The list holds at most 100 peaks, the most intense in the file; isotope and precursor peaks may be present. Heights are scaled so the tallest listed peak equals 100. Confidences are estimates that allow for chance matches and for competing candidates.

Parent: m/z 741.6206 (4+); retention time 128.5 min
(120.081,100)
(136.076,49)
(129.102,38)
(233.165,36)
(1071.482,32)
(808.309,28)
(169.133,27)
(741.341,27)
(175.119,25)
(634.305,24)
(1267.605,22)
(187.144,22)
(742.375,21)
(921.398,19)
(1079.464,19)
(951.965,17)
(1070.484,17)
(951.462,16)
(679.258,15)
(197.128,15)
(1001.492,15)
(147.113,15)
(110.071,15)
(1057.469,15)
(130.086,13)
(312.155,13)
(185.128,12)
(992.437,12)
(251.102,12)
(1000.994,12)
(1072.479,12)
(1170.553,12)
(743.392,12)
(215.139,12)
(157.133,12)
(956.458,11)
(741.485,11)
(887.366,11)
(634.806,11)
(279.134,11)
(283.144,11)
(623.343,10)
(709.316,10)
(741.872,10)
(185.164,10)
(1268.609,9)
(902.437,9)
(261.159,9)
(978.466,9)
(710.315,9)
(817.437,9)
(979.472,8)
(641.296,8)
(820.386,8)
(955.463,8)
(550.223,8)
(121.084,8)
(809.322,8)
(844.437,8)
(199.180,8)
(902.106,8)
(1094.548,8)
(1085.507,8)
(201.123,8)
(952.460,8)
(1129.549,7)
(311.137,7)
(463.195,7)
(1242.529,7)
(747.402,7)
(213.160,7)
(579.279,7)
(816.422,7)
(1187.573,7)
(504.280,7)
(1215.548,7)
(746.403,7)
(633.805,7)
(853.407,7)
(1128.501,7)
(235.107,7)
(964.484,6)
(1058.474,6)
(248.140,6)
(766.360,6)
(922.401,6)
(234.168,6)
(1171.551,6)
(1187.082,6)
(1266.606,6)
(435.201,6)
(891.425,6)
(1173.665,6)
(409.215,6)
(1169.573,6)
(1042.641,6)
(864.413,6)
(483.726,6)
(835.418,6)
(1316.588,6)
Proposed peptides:
1. FISDKDASVVGFFRDLFSDGHSEFLK (0.90)
Elemental formula: C137H199N33O41 | Calculated mass: 2962.4501 Da | Precursor error: +1.1 ppm | Backbone bonds with an ion: 10 of 25 | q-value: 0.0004 | Taxon: Mus musculus
Ion assignments:
147.113,y1
623.343,y5
409.215,y7^2+
951.462,y16^2+
1000.994,y17^2+
1129.549,y20^2+
1187.082,y21^2+
261.159,b2
864.413,b8
902.106,b24^3+
129.102,y1-H2O
130.086,y1-NH3
964.484,b17-NH3^2+
233.165,a2
110.071,H immonium
120.081,F immonium
121.084,F immonium isotope
234.168,a2 isotope
902.437,b24^3+ isotope
951.965,y16^2+ isotope
952.460,y16^2+ 2nd isotope
1001.492,y17^2+ isotope
1187.573,y21^2+ isotope
Likely also present: LATTALYFTYSALEEEMDR (3+), giving y1 175.119, b2 185.128, y6 808.309, y7 921.398, y8 992.437, y9 1079.464, y10 1242.529

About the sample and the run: Species of origin: Mus musculus. The study asks how changes in global protein synthesis rates alter protein degradation and dilution rates in mammalian cells. It combines live-cell imaging and modelling with label-free proteomics of mouse fibroblasts (NIH/3T3) and mouse embryonic stem cells (CGR8) treated with cycloheximide or DMSO vehicle. Digested with trypsin. Spectra were recorded on Orbitrap Exploris 480 using HCD fragmentation.